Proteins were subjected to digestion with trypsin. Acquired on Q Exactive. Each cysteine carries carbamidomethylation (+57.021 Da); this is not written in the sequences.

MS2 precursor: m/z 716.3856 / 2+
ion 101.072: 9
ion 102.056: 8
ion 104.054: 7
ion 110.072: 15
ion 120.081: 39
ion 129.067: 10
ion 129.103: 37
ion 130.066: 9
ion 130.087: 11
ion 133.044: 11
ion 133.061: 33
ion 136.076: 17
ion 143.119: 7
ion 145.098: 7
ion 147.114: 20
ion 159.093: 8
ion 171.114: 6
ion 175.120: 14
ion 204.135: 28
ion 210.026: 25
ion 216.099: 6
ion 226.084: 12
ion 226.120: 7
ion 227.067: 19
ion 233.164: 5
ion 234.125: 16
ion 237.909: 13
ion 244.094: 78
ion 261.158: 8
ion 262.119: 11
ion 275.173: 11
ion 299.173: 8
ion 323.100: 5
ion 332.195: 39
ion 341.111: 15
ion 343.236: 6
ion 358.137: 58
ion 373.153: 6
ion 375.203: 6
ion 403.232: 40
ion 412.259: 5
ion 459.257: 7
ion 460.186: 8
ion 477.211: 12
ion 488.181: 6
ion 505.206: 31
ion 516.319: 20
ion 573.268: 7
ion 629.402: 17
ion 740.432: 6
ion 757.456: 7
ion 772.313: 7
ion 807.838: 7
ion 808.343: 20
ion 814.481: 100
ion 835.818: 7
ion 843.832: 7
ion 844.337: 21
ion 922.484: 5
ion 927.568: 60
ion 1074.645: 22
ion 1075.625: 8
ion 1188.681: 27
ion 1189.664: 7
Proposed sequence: DQNFLGQLLAGAGK
Match probability: 99%
Modified residues: none
Molecular formula: C63H102N18O20
Error: +3.4 ppm
Intensity explained: 72%
Backbone bonds with an ion: 12 of 13
Measured neutral mass: 1430.757 Da
Order taken from the database: D1-Q2
Peak assignments:
ion 101.072: 9 [imm(Q)]
ion 102.056: 8 [?]
ion 104.054: 7 [?]
ion 110.072: 15 [?]
ion 120.081: 39 [imm(F)]
ion 129.067: 10 [int. AG]
ion 129.103: 37 [y(1)-H2O]
ion 130.066: 9 [?]
ion 130.087: 11 [y(1)-NH3]
ion 133.044: 11 [?]
ion 133.061: 33 [?]
ion 136.076: 17 [?]
ion 143.119: 7 [int. LG-CO]
ion 145.098: 7 [?]
ion 147.114: 20 [y(1)]
ion 159.093: 8 [?]
ion 171.114: 6 [int. LG]
ion 175.120: 14 [?]
ion 204.135: 28 [y(2)]
ion 210.026: 25 [?]
ion 216.099: 6 [a(2)]
ion 226.084: 12 [b(2)-H2O]
ion 226.120: 7 [?]
ion 227.067: 19 [b(2)-NH3]
ion 233.164: 5 [?]
ion 234.125: 16 [int. NF-CO]
ion 237.909: 13 [?]
ion 244.094: 78 [b(2)]
ion 261.158: 8 [?]
ion 262.119: 11 [int. NF]
ion 275.173: 11 [y(3)]
ion 299.173: 8 [int. LGQ]
ion 323.100: 5 [?]
ion 332.195: 39 [y(4)]
ion 341.111: 15 [b(3)-NH3]
ion 343.236: 6 [?]
ion 358.137: 58 [b(3)]
ion 373.153: 6 [?]
ion 375.203: 6 [int. NFL]
ion 403.232: 40 [y(5)]
ion 412.259: 5 [int. LGQL]
ion 459.257: 7 [?]
ion 460.186: 8 [?]
ion 477.211: 12 [a(4)]
ion 488.181: 6 [b(4)-NH3]
ion 505.206: 31 [b(4)]
ion 516.319: 20 [y(6)]
ion 573.268: 7 [?]
ion 629.402: 17 [y(7)]
ion 740.432: 6 [y(8)-NH3]
ion 757.456: 7 [y(8)]
ion 772.313: 7 [?]
ion 807.838: 7 [?]
ion 808.343: 20 [?]
ion 814.481: 100 [y(9)]
ion 835.818: 7 [?]
ion 843.832: 7 [?]
ion 844.337: 21 [?]
ion 922.484: 5 [?]
ion 927.568: 60 [y(10)]
ion 1074.645: 22 [y(11)]
ion 1075.625: 8 [?]
ion 1188.681: 27 [y(12)]
ion 1189.664: 7 [?]